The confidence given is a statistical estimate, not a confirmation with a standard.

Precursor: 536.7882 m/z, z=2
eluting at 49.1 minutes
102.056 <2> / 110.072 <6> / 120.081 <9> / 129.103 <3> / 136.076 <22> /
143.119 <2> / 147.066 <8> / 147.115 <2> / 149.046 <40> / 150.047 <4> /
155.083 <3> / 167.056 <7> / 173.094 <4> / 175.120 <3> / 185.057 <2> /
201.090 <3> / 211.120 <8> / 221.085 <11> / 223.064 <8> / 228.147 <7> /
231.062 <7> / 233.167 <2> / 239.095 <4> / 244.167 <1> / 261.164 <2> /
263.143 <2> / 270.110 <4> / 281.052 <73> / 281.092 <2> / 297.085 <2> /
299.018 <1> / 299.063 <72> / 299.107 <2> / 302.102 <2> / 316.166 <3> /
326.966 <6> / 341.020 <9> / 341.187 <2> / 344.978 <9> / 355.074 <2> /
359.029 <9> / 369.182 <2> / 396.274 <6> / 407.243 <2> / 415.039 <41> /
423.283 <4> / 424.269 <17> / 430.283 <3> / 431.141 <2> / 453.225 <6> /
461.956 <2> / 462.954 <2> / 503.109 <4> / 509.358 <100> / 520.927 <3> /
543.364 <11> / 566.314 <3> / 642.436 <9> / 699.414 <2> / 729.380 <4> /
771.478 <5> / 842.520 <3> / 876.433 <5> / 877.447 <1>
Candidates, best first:
1. N[Deamidated]DAEVLLAAR	0.70
Fragment assignments: E immonium at 102.056; y1 at 175.120; y2-H2O at 228.147; b2 at 231.062; b3 at 302.102; y4 at 430.283; b4 at 431.141; y5 at 543.364; y6 at 642.436; y7 at 771.478; y8 at 842.520

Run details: This sample is of Saccharomyces cerevisiae origin. The sample: material: mitochondria; genotype: wild type; method: Orbitrap Exploris 480, DDA positive mode. Digestion: trypsin. These are HCD spectra.